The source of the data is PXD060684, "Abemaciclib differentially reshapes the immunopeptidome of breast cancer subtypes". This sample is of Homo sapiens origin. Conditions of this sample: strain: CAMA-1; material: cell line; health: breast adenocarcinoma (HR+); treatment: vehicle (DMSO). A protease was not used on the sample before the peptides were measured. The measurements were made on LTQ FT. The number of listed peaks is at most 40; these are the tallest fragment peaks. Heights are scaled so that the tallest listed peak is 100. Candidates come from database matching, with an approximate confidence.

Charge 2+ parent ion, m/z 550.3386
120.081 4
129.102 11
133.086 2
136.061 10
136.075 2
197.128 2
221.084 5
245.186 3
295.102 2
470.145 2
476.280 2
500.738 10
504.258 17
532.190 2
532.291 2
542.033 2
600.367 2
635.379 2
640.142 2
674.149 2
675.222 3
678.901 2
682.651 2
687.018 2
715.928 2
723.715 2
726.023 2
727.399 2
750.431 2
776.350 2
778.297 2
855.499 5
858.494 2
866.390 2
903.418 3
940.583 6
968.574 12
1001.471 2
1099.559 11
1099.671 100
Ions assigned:
mz,ion
245.19,y2
858.49,y7
727.40,b6
855.50,b7
968.57,b8
476.28,b8-NH3^2+
940.58,a8
1099.67,prec
Peptide call: KLDELQKLI
Estimated confidence: about even, 55%
Other contenders: KLQDELKLL (less likely, 10%); another sequence or form (less likely, 35%)
The fragments do not clearly separate these candidates.
Measured neutral mass: 1098.663 Da